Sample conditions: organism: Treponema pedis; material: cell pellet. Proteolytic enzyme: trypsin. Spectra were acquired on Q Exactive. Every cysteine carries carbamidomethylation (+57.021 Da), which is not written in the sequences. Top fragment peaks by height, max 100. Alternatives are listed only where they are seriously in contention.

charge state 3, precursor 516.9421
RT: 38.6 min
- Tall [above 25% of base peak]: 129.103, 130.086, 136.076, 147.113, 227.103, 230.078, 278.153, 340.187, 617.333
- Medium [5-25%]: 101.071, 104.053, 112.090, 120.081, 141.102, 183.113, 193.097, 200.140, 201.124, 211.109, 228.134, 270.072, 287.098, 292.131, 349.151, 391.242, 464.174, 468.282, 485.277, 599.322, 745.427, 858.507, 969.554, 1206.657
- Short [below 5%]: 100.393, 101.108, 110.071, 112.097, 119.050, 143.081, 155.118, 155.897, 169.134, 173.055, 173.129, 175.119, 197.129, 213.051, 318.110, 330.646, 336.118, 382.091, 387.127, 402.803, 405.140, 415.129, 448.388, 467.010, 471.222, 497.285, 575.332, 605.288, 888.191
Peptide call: LNDGYQIKPEIMK, 0.99
Molecular formula: C69H113N17O21S
Calculated mass: 1547.8018 Da
Error: +1.7 ppm
Matched intensity: 77%
Backbone bonds with an ion: 7 of 12
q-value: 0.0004
Neutral mass: 1547.804 Da
Explained peaks: 147.113 y1, 278.153 y2, 617.333 y5, 745.427 y6, 858.507 y7, 1206.657 y10, 228.134 b2, 129.103 y1-H2O, 130.086 y1-NH3, 599.322 y5-H2O, 485.277 y8-NH3++, 211.109 b2-NH3, 200.140 a2, 173.055 int. DG, 227.103 int. PE, 230.078 int. ND, 287.098 int. NDG, 292.131 int. YQ, 336.118 int. DGY, 340.187 int. PEI, 349.151 int. GYQ, 464.174 int. DGYQ, 468.282 int. IKPE, 101.071 Q immonium, 101.108 K immonium, 104.053 M immonium, 136.076 Y immonium